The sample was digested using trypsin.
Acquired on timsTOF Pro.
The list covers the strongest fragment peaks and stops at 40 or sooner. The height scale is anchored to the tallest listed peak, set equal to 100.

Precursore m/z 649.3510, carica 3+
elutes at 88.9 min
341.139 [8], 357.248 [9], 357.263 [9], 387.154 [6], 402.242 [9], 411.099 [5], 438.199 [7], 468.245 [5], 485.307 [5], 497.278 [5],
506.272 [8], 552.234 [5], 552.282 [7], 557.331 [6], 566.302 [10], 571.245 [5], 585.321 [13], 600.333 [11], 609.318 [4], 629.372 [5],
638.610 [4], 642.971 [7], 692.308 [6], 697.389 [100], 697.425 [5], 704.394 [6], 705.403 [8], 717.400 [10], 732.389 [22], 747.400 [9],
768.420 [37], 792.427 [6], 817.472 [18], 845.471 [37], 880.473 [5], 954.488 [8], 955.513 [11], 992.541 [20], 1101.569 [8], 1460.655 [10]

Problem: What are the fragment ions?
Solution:
mz,ion
357.248,y3 +PLK
485.307,y5 +GA
600.333,y6 +D
697.389,y7 +P
768.420,y8 +A
1101.569,y10 +FW
585.321,b5
732.389,b6 +F
845.471,b7 +I
992.541,b8 +F
468.245,b4-H2O
557.331,a5
704.394,a6
438.199,internal PDGAP

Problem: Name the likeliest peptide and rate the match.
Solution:
#1 KEDLVFIFWAPDGAPLK | secure, 99%